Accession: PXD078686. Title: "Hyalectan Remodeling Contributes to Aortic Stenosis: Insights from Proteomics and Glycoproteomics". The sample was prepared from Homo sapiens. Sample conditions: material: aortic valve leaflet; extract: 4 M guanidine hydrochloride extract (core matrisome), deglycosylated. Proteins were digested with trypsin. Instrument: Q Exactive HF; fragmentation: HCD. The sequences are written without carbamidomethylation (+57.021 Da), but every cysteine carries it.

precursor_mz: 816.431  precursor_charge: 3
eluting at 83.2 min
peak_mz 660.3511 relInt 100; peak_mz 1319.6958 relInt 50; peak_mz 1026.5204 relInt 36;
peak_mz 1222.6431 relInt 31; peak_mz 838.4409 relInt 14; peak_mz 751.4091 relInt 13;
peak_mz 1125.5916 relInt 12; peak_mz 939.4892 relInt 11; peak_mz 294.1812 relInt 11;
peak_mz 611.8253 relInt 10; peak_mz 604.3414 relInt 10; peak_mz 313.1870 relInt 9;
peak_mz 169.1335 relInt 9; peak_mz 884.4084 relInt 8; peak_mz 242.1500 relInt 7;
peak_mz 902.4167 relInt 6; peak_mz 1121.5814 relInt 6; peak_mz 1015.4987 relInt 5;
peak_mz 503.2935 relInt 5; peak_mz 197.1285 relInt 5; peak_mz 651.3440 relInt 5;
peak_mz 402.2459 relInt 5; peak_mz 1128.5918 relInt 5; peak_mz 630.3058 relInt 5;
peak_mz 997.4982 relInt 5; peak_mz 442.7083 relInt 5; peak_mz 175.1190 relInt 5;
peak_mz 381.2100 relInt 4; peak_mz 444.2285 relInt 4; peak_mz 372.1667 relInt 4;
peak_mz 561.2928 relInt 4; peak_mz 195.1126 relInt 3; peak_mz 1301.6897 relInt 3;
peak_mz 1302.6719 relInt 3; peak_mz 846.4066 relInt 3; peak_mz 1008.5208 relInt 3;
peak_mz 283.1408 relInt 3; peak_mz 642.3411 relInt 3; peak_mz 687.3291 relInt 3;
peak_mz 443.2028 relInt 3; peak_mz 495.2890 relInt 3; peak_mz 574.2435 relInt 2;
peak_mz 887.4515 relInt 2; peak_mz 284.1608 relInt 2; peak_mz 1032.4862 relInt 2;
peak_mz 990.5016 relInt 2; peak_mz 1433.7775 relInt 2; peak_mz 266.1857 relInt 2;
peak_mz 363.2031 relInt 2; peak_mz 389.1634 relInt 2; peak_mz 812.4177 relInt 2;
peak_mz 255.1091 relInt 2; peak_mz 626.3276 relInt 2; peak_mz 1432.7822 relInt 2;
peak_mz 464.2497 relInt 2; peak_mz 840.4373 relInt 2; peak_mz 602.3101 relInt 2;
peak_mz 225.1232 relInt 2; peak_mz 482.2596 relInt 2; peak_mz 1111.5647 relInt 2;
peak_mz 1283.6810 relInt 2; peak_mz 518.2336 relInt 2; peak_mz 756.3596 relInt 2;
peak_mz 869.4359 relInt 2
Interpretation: LQAMWGQSLLPPVSTSFTTGGLR (high, 99%)
Bonds covered: 18 of 22; Organism: Homo sapiens; Neutral mass: 2446.271 Da
Marked peaks: y1 = 175.1190; y4 = 402.2459; y5 = 503.2935; y6 = 604.3414; y7 = 751.4091; y8 = 838.4409; y9 = 939.4892; y10 = 1026.5204; y11 = 1125.5916; y12 = 1222.6431; y12^2+ = 611.8253; y13 = 1319.6958; y13^2+ = 660.3511; y14 = 1432.7822; b2 = 242.1500; b3 = 313.1870; b4 = 444.2285; b5 = 630.3058; b6 = 687.3291; b8 = 902.4167; b9 = 1015.4987; b10 = 1128.5918; y13-H2O = 1301.6897; y13-NH3 = 1302.6719; y13-H2O^2+ = 651.3440; b2-NH3 = 225.1232; b8-H2O = 884.4084; b9-H2O = 997.4982; b10-NH3 = 1111.5647; a5 = 602.3101; internal-PV-CO = 169.1335; internal-PP = 195.1126; internal-PV = 197.1285; internal-PVS = 284.1608; internal-PPV = 294.1812; internal-WGQ = 372.1667; internal-PPVS = 381.2100; internal-AMW = 389.1634; internal-PPVST = 482.2596; y14 M+1 = 1433.7775